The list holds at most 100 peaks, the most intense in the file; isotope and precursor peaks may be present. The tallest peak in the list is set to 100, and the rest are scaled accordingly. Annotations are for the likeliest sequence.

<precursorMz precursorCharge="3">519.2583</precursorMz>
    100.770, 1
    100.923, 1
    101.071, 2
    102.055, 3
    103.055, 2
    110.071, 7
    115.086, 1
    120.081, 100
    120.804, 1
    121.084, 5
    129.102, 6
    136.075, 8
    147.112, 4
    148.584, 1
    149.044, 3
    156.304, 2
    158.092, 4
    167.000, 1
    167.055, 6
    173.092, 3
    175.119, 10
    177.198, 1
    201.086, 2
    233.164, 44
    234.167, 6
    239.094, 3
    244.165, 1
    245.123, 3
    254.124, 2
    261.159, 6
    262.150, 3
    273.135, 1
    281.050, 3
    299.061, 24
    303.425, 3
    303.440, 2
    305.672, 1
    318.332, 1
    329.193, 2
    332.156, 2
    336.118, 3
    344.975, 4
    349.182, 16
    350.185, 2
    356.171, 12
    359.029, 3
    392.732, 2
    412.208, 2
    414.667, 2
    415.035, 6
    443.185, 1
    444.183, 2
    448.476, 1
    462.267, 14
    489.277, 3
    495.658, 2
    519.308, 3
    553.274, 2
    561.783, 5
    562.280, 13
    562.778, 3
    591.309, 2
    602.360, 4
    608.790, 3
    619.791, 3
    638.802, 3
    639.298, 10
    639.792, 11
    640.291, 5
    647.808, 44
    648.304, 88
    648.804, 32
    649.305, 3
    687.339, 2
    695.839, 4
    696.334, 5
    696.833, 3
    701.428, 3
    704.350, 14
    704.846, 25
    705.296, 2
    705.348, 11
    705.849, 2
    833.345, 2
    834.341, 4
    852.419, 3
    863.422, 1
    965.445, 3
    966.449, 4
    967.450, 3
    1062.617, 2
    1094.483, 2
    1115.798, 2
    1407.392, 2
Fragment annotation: 175.12 (y1 +R), 262.15 (y2 +S), 349.18 (y3 +S), 462.27 (y4 +L), 591.31 (y5 +Q(+0.98)), 852.42 (y7 +FN), 562.28 (y9 2+ +RD), 619.79 (y10 2+ +D), 648.30 (y11 2+ +G), 704.85 (y12 2+ +L), 261.16 (b2 +FL), 965.45 (b8), 1094.48 (b9 +Q(+0.98)), 647.81 (b11 2+ +LS), 158.09 (y1-NH3), 245.12 (y2-NH3), 332.16 (y3-NH3), 687.34 (y6-H2O), 553.27 (y9-H2O 2+), 639.79 (y11-NH3 2+), 695.84 (y12-H2O 2+), 696.33 (y12-NH3 2+), 638.80 (b11-H2O 2+), 639.30 (b11-NH3 2+), 233.16 (a2), 444.18 (internal-GDRD), 120.08 (Imm-F), 121.08 (Imm-F iso1), 234.17 (a2 iso1), 350.19 (y3 iso1), 562.78 (y9 2+ iso1), 640.29 (y11-NH3 2+ iso1), 648.80 (y11 2+ iso1), 649.31 (y11 2+ iso2), 696.83 (y12-NH3 2+ iso1), 705.35 (y12 2+ iso1), 705.85 (y12 2+ iso2)
Peptide matches:
1. FLGDRDFNQ(+0.98)LSSR	probable, 90%
Modified residues: deamidation on Q9 | Calculated mass: 1554.7427 Da | Share of listed intensity explained: 72% | Bond coverage: 10 of 12 | Observed mass: 1554.753 Da | Residues whose order the peaks leave open: R5-D6, F7-N8

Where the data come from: Protein digestion was performed with trypsin. Instrument: Q Exactive HF-X.